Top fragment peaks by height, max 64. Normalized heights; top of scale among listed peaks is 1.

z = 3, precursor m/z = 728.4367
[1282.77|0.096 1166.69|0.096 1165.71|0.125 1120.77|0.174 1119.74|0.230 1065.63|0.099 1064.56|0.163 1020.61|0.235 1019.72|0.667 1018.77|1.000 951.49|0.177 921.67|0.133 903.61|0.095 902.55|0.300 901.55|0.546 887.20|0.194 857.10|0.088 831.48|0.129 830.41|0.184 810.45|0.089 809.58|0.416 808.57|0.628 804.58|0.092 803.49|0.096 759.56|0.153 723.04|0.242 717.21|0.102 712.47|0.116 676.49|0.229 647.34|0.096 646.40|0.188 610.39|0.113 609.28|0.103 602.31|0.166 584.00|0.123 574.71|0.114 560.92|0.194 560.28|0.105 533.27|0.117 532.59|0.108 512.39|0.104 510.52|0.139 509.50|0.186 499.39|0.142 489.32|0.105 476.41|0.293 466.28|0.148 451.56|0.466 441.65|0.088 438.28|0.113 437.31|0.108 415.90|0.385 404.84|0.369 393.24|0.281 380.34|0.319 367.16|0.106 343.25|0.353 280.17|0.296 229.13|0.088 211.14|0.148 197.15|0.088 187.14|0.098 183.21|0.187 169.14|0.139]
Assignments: 343.25 y3; 499.39 y5; 808.57 y8; 404.84 y8++; 921.67 y9; 1018.77 y10; 1119.74 y11; 560.28 y11++; 1282.77 y12; 280.17 b3; 393.24 b4; 197.15 b4++; 646.40 b7; 759.56 b8; 380.34 b8++; 830.41 b9; 415.90 b9++; 901.55 b10; 451.56 b10++; 1064.56 b11; 1165.71 b12; 229.13 y2-NH3; 887.20 y18-H2O++; 647.34 b7 isotope; 809.58 y8 isotope; 902.55 b10 isotope; 1019.72 y10 isotope; 1065.63 b11 isotope; 1120.77 y11 isotope; 1166.69 b12 isotope
Interpretation: AAHLPGVLAAYTPLPVIGVPVK
Certainty: confident
Close rivals: none
Modified residues: none | Formula: C105H171N25O25 | Calculated mass: 2182.2878 Da | Precursor mass error: +0.2 ppm | Explained intensity: 64% | Cleavages seen: 12 of 21 | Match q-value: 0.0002 | Protein match: N5-carboxyaminoimidazole ribonucleotide mutase (purE, B8I494) | Organism: Ruminiclostridium cellulolyticum

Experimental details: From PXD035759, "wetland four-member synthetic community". Experimental condition: organism: Ruminiclostridium cellulolyticum + Desulfovibrio vulgaris + Methanospirillum hungatei + Methanosaeta concilii; strain: H10 + Hildenborough + JF-1 + GP6; material: cells (quad-culture cell pellet); medium: modified VM medium with 10 g/L cellulose. The protein sample was treated with trypsin for digestion. MS/MS on LTQ Orbitrap Elite, fragmentation by HCD. Fragments were measured at unit resolution, so match them within 0.5 m/z.